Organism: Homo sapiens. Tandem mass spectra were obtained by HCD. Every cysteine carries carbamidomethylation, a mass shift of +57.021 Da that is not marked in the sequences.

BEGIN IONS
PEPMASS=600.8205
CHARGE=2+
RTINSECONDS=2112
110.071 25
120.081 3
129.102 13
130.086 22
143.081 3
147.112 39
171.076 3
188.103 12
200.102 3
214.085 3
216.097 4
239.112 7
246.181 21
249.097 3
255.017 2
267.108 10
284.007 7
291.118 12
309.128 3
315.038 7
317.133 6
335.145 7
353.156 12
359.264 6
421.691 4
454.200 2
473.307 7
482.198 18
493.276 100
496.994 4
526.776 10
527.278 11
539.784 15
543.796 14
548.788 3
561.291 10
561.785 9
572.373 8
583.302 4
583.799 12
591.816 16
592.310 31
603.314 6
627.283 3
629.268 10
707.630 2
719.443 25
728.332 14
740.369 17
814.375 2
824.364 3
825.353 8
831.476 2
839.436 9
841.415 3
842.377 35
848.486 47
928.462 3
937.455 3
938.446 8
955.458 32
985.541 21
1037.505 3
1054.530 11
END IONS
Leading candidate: NTHEFVNLVK
Confidence: high
Bonds covered: 9 of 9
Source protein: Vacuolar protein sorting-associated protein 26A (VPS26A, O75436)
Taxon: Homo sapiens
Neutral mass: 1199.626 Da
Residues whose order the peaks leave open: none
Interpreted peaks: 110.071 (Imm-H), 120.081 (Imm-F), 129.102 (y1-H2O), 130.086 (y1-NH3), 147.112 (y1), 188.103 (a2), 216.097 (b2), 239.112 (int(TH)), 246.181 (y2), 249.097 (int(HE-H2O)), 267.108 (int(HE)), 335.145 (b3-H2O), 353.156 (b3), 359.264 (y3), 421.691 (b7²⁺), 454.200 (a4), 473.307 (y4), 482.198 (b4), 493.276 (y8²⁺), 543.796 (y9²⁺), 572.373 (y5), 591.816 (p-H2O²⁺), 592.310 (p-NH3²⁺), 629.268 (b5), 719.443 (y6), 728.332 (b6), 824.364 (b7-H2O), 825.353 (b7-NH3), 842.377 (b7), 848.486 (y7), 937.455 (b8-H2O), 955.458 (b8), 985.541 (y8), 1037.505 (b9-NH3), 1054.530 (b9)